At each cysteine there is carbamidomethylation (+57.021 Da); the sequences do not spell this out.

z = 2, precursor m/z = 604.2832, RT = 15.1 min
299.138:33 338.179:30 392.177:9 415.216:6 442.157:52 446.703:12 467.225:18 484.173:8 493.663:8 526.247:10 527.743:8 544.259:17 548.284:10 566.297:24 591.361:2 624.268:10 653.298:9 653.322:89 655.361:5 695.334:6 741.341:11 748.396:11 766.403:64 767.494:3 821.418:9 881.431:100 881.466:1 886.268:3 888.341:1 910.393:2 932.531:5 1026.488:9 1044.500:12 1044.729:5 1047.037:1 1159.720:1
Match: YYDLSVEYR
Posterior probability: 0.99
Modified residues: none | Theoretical neutral mass: 1206.5557 Da | Matched intensity: 81% | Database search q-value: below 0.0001 | Protein: Isocitrate dehydrogenase [NADP] cytoplasmic (IDP2, P41939) | Protein positions: 41-49 | Protein's organism: Saccharomyces cerevisiae | Observed mass: 1206.552 Da
Fragment matches:
* 338.179 = y2
* 467.225 = y3
* 566.297 = y4
* 653.322 = y5
* 766.403 = y6
* 881.431 = y7
* 1044.500 = y8
* 442.157 = b3
* 741.341 = b6
* 548.284 = y4-H2O
* 748.396 = y6-H2O
* 1026.488 = y8-H2O
* 624.268 = b5-H2O
* 299.138 = a2
* 392.177 = int. YDL
* 415.216 = int. DLSV

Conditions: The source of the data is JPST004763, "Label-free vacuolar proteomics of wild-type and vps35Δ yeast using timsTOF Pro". Sampled organism(s): Saccharomyces cerevisiae. The sample: strain: BY4741; material: isolated vacuoles; genotype: vps35 deletion; time: stationary phase. Protease: trypsin. Source instrument: timsTOF Pro.